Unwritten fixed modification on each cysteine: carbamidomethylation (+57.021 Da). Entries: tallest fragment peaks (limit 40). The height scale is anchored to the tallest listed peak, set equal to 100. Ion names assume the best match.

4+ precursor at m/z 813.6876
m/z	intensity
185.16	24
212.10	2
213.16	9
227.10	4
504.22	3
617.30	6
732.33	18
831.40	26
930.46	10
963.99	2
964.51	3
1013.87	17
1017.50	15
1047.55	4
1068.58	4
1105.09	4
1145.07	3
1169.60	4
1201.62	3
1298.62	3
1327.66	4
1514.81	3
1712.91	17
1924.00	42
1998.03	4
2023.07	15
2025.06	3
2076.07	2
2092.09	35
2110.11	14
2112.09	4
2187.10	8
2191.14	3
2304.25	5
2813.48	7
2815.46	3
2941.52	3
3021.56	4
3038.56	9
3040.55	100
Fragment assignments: none made
Top hit: none found

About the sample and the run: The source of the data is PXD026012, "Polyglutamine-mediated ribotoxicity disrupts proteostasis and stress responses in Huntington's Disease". Organisms in this study: Homo sapiens and Mus musculus. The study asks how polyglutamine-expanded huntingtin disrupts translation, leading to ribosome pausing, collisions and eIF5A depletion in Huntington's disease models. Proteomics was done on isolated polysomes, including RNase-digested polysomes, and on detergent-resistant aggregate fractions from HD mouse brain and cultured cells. Conditions of this sample: method: HCD, Orbitrap MS/MS peak list (MaxQuant). The proteins underwent trypsin digestion. Peaks come from MaxQuant's processed lists, in which most multiply charged fragments are given as 1+.